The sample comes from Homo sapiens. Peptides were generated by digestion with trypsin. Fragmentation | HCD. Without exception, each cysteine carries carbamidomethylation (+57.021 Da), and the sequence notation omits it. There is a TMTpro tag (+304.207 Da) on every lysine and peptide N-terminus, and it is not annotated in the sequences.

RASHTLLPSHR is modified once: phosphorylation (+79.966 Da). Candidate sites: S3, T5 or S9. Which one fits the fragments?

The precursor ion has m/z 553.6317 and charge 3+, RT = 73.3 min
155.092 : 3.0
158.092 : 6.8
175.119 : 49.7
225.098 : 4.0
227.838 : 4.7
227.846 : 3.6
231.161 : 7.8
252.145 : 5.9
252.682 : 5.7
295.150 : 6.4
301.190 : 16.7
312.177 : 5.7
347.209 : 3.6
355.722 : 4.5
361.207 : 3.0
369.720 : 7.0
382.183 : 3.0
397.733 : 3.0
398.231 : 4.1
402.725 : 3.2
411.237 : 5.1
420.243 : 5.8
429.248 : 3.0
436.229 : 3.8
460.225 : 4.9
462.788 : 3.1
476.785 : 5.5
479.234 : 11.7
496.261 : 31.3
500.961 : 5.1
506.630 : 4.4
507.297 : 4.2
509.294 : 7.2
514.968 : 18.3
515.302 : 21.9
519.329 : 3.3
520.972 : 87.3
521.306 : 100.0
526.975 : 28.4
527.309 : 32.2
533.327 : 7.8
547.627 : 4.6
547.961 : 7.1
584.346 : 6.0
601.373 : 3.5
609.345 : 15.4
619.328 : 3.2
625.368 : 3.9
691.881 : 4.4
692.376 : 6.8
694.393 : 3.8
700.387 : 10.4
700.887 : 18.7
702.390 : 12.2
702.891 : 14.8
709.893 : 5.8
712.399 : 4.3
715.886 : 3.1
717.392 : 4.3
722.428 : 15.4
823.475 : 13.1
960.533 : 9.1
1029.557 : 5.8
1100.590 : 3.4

S3 is the modified position, so the peptide reads RAS[Phospho]HTLLPSHR. S3, not T5, is consistent with y7 at 823.475 and y8 at 960.533. Placement on S3 fits y4 at 496.261, y5 at 609.345 and y6 at 722.428; placement on S9 does not.

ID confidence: confident, 99%
Interpreted peaks: 158.09 is y1-NH3; 175.12 is y1; 225.10 is int SH; 231.16 is b1++; 295.15 is y2-NH3; 301.19 is b3-H3PO4++; 312.18 is y2; 369.72 is b4-H3PO4++; 382.18 is y3-NH3; 420.24 is b5-H3PO4++; 460.23 is b5-H2O++; 476.79 is b6-H3PO4++; 479.23 is y4-NH3; 496.26 is y4; 520.97 is prec-H3PO4+++; 521.31 is prec-H3PO4+++ iso1; 533.33 is b7-H3PO4++; 547.63 is prec-H2O+++; 547.96 is prec-H2O+++ iso1; 601.37 is b3-H3PO4; 609.35 is y5; 625.37 is b9-H3PO4++; 722.43 is y6; 823.48 is y7; 960.53 is y8; 1029.56 is y9-H3PO4; 1100.59 is y10-H3PO4